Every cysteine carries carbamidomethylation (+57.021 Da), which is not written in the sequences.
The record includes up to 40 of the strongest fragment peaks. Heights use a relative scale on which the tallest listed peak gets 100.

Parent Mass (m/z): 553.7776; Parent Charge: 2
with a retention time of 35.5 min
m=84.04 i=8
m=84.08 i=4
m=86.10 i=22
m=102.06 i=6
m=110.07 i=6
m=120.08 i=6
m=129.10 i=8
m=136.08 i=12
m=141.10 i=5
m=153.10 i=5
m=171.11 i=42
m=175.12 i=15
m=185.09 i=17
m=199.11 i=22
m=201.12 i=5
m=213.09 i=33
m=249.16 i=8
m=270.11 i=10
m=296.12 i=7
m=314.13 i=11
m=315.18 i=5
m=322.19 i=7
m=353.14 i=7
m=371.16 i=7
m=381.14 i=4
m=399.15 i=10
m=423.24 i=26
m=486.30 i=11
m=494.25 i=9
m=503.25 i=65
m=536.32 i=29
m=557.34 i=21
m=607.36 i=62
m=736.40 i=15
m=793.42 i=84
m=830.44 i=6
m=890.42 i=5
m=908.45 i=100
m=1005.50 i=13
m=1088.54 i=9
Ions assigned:
  84.04 E-H2O immonium
  86.10 L/I immonium
  102.06 E immonium
  120.08 F immonium
  171.11 a2
  175.12 y1
  185.09 internal PD-CO
  199.11 b2
  213.09 internal PD
  270.11 internal PDG
  296.12 b3-H2O
  314.13 b3
  322.19 y2
  353.14 b4-H2O
  371.16 b4
  399.15 internal PDGE
  423.24 y3
  494.25 y9-H2O²⁺
  503.25 y9²⁺
  536.32 y4
  607.36 y5
  736.40 y6
  793.42 y7
  908.45 y8
  1005.50 y9
What it could be:
- TPDGEALTFR (prob. 99%)
Modifications: none
Calculated monoisotopic mass: 1105.5404 Da
Mass error: +0.2 ppm
Matched intensity: 84%
Bonds covered: 9 of 9
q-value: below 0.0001
Protein: Riboflavin synthase (SMACR_05191, A0A8S8ZVS3)
Neutral mass: 1105.541 Da
Peptide ends: one end was not made by the enzyme

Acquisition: Sample source (organism): Sordaria macrospora. Conditions of this sample: strain: R19027 (wild type); genotype: wild type; genome: PRJNA391581; material: mycelium; time: 7 days; medium: BMM liquid medium; method: trypsin digestion, pH 8. Digest: trypsin.